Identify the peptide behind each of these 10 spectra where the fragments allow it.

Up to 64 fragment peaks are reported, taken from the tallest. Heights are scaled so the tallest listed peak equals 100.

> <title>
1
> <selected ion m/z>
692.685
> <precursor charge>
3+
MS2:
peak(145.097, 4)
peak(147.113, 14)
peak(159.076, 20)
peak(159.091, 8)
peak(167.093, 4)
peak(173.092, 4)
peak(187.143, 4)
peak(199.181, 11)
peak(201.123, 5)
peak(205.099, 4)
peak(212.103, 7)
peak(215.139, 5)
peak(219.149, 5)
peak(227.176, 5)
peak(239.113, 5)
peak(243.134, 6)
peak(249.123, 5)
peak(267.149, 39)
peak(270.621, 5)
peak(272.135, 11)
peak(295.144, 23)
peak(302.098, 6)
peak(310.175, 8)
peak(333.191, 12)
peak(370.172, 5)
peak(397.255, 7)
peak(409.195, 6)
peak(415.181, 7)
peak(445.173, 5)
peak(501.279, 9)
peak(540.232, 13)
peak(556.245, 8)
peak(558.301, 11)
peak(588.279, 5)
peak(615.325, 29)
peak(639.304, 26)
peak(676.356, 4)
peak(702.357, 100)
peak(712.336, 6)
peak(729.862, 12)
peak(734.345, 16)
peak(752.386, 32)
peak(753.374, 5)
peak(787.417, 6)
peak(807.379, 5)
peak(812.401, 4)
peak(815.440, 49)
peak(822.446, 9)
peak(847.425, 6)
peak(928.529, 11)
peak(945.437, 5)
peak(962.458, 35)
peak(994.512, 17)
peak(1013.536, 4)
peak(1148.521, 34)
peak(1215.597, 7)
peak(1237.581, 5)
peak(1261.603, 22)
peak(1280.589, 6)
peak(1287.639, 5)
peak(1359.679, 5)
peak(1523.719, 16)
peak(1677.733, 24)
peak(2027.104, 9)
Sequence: KNDFTQIDE[+57.0215]LISGGPAWK
Certainty: 0.75
Precursor neutral mass: 2075.033 Da
Ion assignments:
y1: 147.113
y2: 333.191
y4: 501.279
y5: 558.301
y6: 615.325
y7: 702.357
y8: 815.440
y9: 928.529
b6: 734.345
b7: 847.425
b8: 962.458
b9: 1148.521
b10: 1261.603
b5-H2O: 588.279
b8-NH3: 945.437
LI-CO internal: 199.181
IS internal: 201.123
GGP internal: 212.103
LI internal: 227.176
FT internal: 249.123
DE[+57.0215] internal: 302.098
IDE[+57.0215] internal: 415.181
W immonium: 159.091

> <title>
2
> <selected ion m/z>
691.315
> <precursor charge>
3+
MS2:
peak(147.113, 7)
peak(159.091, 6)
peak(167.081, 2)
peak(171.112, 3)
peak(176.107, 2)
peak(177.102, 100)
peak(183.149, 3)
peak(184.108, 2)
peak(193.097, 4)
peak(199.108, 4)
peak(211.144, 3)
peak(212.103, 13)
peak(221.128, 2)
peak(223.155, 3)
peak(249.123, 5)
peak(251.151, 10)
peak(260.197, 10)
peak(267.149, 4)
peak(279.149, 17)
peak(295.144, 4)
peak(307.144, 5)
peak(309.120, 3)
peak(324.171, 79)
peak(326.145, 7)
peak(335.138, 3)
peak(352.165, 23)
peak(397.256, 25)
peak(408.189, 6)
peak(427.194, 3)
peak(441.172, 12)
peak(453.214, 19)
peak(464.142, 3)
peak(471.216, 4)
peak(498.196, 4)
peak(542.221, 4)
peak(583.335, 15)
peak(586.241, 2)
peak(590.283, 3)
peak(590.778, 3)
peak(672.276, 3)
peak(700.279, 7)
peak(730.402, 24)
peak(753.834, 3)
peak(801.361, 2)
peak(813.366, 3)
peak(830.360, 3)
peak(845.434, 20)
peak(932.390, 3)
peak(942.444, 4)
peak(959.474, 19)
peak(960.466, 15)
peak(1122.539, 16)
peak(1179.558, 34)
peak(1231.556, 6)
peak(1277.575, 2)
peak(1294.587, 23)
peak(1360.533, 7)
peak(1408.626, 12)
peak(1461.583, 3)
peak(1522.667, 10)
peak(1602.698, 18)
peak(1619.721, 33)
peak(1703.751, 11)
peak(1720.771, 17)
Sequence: [+57.0215]-FFTPNNDGYNDFWHIK
Certainty: 0.70
Precursor neutral mass: 2070.923 Da
Ion assignments:
y1: 147.113
y2: 260.197
y3: 397.256
y4: 583.335
y5: 730.402
y6: 845.434
y7: 959.474
y8: 1122.539
y9: 1179.558
y9++: 590.283
y10: 1294.587
y11: 1408.626
y12: 1522.667
y13: 1619.721
y14: 1720.771
b2: 352.165
b3: 453.214
y7-NH3: 942.444
y13-NH3: 1602.698
y13-H2O++: 801.361
y14-NH3: 1703.751
b8-H2O: 932.390
a1: 177.102
a2: 324.171
TP-CO internal: 171.112
PN-CO internal: 184.108
TP internal: 199.108
PN internal: 212.103
FT-CO internal: 221.128
HI-CO internal: 223.155
FT internal: 249.123
HI internal: 251.151
PNN internal: 326.145
TPNN internal: 427.194
PNND internal: 441.172
FWH internal: 471.216
PNNDG internal: 498.196
DFWH internal: 586.241
W immonium: 159.091

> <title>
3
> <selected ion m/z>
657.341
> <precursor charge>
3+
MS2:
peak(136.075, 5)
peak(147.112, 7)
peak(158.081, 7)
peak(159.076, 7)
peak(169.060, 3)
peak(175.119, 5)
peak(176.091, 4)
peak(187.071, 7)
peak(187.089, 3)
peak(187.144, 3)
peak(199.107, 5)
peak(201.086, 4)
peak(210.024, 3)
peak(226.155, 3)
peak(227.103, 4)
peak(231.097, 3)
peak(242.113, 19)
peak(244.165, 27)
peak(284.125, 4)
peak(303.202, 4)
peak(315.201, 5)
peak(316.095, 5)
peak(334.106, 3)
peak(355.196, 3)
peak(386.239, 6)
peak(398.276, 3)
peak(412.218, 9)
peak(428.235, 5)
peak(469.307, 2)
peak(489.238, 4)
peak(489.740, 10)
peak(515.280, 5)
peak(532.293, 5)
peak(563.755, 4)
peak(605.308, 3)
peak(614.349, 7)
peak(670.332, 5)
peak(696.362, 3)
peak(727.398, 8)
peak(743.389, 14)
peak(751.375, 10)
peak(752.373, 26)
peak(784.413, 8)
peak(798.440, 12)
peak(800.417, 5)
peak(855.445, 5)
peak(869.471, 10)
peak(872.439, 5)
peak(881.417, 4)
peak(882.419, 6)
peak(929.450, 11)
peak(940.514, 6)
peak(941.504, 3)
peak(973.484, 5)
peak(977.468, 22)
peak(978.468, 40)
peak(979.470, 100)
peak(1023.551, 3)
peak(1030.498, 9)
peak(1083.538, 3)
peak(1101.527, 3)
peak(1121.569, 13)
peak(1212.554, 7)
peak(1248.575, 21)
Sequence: KAVVAEEAAATE[+57.0215]EVEAAPK
Certainty: 0.55
Close rivals: KAVVAEEAAATEE[+57.0215]VEAAPK, 0.20
The peaks do not settle the modification site.
Precursor neutral mass: 1969.001 Da
Ion assignments, assuming the first:
y1: 147.112
y2: 244.165
y3: 315.201
y4: 386.239
y5: 515.280
y6: 614.349
y7: 743.389
y8: 929.450
y9: 1030.498
y10: 1101.527
b4: 398.276
b5: 469.307
b7: 727.398
b8: 798.440
b9: 869.471
b10: 940.514
y10-H2O: 1083.538
b5-H2O++: 226.155
b7-H2O++: 355.196
b11-H2O: 1023.551
b12-H2O++: 605.308
b13-NH3++: 670.332

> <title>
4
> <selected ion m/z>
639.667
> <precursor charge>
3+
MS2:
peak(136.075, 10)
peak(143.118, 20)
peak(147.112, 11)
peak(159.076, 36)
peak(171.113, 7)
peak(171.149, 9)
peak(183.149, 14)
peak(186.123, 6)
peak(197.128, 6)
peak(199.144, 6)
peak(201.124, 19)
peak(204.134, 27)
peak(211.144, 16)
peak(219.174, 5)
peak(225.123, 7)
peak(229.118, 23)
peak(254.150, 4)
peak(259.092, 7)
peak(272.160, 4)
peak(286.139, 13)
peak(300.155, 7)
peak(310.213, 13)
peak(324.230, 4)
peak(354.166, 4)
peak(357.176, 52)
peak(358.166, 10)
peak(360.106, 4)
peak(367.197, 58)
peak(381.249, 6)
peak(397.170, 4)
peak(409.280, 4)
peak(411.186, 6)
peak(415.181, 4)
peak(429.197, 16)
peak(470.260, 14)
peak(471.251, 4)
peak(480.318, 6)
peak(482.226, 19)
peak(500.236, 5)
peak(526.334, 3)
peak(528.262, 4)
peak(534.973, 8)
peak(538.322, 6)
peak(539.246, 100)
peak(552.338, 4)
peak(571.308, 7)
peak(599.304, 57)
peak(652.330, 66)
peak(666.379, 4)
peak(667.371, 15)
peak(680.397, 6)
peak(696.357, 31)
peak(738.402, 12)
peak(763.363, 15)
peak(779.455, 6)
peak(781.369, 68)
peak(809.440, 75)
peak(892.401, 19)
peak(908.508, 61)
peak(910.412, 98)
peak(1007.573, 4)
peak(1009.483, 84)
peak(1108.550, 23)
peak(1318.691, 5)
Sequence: AVE[+57.0215]LEPLVVEELGDYGK
Certainty: 0.45
Close rivals: [+57.0215]-AVELEPLVVEELGDYGK, 0.30
The peaks do not settle the modification site.
Precursor neutral mass: 1915.979 Da
Ion assignments, assuming the first:
y1: 147.112
y2: 204.134
y3: 367.197
y4: 482.226
y5: 539.246
y6: 652.330
y7: 781.369
y8: 910.412
y9: 1009.483
y10: 1108.550
y12: 1318.691
b2: 171.113
b3: 357.176
b4: 470.260
b5: 599.304
b6: 696.357
b7: 809.440
b8: 908.508
b9: 1007.573
y2-H2O: 186.123
y7-H2O: 763.363
y8-H2O: 892.401
a2: 143.118
a5: 571.308
VV-CO internal: 171.149
PL-CO internal: 183.149
VV internal: 199.144
VE-CO internal: 201.124
PL internal: 211.144
VE internal: 229.118
EE internal: 259.092
E[+57.0215]L-CO internal: 272.160
VE[+57.0215] internal: 286.139
E[+57.0215]L internal: 300.155
PLV internal: 310.213
PLVV internal: 409.280
E[+57.0215]LE-H2O internal: 411.186
ELGD internal: 415.181
E[+57.0215]LE internal: 429.197
VE[+57.0215]LE internal: 528.262
PLVVE internal: 538.322
Y immonium: 136.075

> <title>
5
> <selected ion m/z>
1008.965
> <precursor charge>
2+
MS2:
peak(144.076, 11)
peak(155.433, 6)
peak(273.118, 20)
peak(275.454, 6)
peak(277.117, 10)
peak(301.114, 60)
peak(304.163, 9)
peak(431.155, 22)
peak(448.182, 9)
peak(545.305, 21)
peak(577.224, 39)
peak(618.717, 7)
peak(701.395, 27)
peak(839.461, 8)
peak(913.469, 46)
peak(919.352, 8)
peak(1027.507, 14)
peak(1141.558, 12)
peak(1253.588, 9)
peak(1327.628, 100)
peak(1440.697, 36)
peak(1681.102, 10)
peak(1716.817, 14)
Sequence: [+57.0215]-NEFEIGENNPDGVLQER
Certainty: 0.40
Close rivals: NE[+57.0215]FEIGENNPDGVLQER, 0.30
The peaks do not settle the modification site.
Precursor neutral mass: 2015.915 Da
Ion assignments, assuming the first:
y2: 304.163
y4: 545.305
y6: 701.395
y8: 913.469
y9: 1027.507
y10: 1141.558
y12: 1327.628
y13: 1440.697
y15: 1716.817
b2: 301.114
b3: 448.182
b4: 577.224
y11-NH3: 1253.588
b3-NH3: 431.155
a1: 144.076
a2: 273.118
EF internal: 277.117

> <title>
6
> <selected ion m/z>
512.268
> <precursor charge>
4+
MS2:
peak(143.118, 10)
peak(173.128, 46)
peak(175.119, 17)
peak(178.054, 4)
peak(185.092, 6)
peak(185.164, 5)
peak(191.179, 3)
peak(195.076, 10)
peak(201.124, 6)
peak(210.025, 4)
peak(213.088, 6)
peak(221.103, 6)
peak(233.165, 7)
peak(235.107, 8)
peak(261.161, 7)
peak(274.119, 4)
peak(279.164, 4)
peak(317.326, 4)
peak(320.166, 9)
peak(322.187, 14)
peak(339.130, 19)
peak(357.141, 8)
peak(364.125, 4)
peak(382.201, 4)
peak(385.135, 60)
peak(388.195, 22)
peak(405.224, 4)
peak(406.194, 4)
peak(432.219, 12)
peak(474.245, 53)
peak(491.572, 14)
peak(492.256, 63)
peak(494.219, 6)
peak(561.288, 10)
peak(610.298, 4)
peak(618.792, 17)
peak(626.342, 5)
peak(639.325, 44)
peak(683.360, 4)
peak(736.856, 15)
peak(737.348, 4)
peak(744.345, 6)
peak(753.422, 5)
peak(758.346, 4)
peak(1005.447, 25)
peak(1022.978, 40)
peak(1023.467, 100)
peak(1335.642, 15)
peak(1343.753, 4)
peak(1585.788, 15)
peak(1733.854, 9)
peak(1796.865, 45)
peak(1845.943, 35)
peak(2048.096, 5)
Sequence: SILFLHVTGEEHGLH[+57.0215]GSR
Certainty: 0.20
Close rivals: SILFLHVTGEE[+57.0215]HGLHGSR, 0.10; SILFLHVTGE[+57.0215]EHGLHGSR, 0.10
The peaks do not settle the modification site.
Precursor neutral mass: 2045.043 Da
Ion assignments, assuming the first:
y1: 175.119
y5: 626.342
y6: 683.360
y11++: 618.792
y12: 1335.642
y13++: 736.856
y13+++: 491.572
y14: 1585.788
y16: 1845.943
b2: 201.124
b13+++: 474.245
a2: 173.128

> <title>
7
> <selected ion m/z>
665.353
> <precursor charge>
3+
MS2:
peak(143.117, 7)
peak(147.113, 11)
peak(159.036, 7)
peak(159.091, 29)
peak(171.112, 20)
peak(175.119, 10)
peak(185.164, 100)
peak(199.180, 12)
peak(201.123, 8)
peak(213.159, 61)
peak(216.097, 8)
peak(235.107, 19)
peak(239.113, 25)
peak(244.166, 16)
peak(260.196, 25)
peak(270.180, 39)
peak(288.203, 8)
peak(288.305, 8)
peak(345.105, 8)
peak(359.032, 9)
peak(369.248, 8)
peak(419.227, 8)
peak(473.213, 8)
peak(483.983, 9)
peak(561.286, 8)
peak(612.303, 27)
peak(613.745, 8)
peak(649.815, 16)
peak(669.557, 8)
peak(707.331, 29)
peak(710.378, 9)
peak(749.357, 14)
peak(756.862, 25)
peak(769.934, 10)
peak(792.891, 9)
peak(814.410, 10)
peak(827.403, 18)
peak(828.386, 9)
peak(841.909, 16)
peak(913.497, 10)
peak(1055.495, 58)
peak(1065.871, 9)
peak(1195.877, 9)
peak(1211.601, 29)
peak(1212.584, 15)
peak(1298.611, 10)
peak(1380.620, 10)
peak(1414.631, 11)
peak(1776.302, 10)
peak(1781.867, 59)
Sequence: VIVGIVDSGVDIEHED[+57.0215]LK
Certainty: 0.35
Close rivals: VIVGIVDSGVDIEHE[+57.0215]DLK, 0.30
The peaks do not settle the modification site.
Precursor neutral mass: 1993.037 Da
Ion assignments, assuming the first:
y1: 147.113
y2: 260.196
y4: 561.286
y6: 827.403
y8: 1055.495
y10: 1211.601
y11: 1298.611
y11++: 649.815
y12++: 707.331
y13++: 756.862
y15++: 841.909
y16: 1781.867
b2: 213.159
b4: 369.248
a2: 185.164
GI-CO internal: 143.117
GI internal: 171.112
IVG internal: 270.180

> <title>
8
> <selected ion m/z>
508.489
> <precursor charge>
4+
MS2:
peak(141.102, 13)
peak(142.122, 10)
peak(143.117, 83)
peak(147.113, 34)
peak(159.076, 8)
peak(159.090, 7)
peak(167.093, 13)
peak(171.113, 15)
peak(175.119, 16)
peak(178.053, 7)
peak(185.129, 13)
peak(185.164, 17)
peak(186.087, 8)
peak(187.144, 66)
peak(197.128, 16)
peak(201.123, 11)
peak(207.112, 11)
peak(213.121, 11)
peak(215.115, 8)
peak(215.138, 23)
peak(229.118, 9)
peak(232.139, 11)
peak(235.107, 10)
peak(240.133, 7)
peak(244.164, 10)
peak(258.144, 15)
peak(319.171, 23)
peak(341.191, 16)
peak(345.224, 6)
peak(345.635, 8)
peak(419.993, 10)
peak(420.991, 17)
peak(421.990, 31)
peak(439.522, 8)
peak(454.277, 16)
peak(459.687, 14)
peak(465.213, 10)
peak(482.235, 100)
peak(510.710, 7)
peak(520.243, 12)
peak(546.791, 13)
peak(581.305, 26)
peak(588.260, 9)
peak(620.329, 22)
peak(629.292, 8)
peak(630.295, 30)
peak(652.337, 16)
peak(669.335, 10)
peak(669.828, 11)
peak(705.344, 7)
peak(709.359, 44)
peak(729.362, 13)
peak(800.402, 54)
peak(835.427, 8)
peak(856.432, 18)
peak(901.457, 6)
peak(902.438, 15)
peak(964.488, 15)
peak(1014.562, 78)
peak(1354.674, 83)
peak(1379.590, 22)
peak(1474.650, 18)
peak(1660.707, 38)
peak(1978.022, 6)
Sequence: [+57.0215]-VTLDAGHGDHDFGAVYSGR
Certainty: 0.70
Precursor neutral mass: 2029.927 Da
Ion assignments:
y1: 175.119
y2: 232.139
y3: 319.171
y4: 482.235
y5: 581.305
y6: 652.337
y7: 709.359
y8: 856.432
y14: 1474.650
y16: 1660.707
b2: 258.144
b11++: 588.260
b13: 1379.590
y2-NH3: 215.115
y4-NH3: 465.213
b2-H2O: 240.133

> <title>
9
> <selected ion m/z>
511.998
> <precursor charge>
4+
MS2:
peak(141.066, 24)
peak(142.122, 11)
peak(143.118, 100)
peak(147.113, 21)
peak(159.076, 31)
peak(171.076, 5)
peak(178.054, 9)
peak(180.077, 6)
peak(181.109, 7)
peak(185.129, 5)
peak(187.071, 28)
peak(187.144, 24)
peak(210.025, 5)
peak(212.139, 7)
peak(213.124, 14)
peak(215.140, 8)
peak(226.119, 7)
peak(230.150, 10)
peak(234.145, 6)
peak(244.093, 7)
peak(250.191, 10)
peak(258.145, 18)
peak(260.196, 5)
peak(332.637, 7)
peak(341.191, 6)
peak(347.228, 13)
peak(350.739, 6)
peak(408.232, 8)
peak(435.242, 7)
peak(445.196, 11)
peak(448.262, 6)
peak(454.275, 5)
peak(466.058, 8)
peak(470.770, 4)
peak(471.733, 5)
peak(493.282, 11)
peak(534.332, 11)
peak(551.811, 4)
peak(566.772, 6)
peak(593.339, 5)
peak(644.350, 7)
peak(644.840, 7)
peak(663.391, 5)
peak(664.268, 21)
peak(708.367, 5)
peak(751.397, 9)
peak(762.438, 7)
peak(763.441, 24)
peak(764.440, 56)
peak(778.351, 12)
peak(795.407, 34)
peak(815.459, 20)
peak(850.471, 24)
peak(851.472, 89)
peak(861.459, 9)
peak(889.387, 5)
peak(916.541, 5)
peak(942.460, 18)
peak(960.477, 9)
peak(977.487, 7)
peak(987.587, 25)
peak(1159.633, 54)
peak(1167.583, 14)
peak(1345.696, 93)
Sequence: LTPEHQGDPQFSDFK[+57.0215]NK
Certainty: 0.30
Close rivals: LTPEHQGDPQFSD[+57.0215]FKNK, 0.10
The peaks do not settle the modification site.
Precursor neutral mass: 2043.963 Da
Ion assignments, assuming the first:
y1: 147.113
y4: 593.339
y5: 708.367
y6: 795.407
y7: 942.460
y7++: 471.733
y9: 1167.583
b2: 215.140
a2: 187.144

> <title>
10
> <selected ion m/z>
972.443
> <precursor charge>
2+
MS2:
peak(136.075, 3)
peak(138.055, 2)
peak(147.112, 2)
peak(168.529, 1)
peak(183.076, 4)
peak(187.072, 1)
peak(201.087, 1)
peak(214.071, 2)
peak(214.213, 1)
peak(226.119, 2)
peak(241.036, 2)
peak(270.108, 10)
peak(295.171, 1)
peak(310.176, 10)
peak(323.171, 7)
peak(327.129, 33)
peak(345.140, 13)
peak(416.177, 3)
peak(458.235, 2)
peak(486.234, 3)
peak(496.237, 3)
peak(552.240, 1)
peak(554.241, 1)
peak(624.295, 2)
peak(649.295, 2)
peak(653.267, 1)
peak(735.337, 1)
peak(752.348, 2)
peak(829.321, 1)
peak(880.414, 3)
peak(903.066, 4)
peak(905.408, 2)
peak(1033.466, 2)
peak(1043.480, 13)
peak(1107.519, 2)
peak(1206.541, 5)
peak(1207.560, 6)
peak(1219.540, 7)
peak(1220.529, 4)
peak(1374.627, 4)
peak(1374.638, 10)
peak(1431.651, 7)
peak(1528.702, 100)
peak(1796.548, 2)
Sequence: [+27.9949]-TASGAPGPAYYQQQADYK
Certainty: 0.90
Precursor neutral mass: 1942.871 Da; Order not shown by the fragments: T1-A2, S3-G4, P8-A9, A15-D16
Ion assignments:
y1: 147.112
y2: 310.176
y4: 496.237
y5: 624.295
y6: 752.348
y7: 880.414
y8: 1043.480
y9: 1206.541
y11: 1374.627
y12: 1431.651
y13: 1528.702
b2: 201.087
b4: 345.140
b5: 416.177
y6-NH3: 735.337
b2-H2O: 183.076
b3-H2O: 270.108
b4-H2O: 327.129
b7-H2O: 552.240
b8-H2O: 649.295
AD internal: 187.072
GAP internal: 226.119
APGP internal: 323.171
PGPAY internal: 486.234
Y immonium: 136.075

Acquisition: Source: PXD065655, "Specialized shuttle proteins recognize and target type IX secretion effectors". Sample species: Flavobacterium johnsoniae. The peptides come from proteins digested with trypsin. For these measurements the instrument was Q Exactive Plus. Note that fragments of known charge are reported as if singly charged.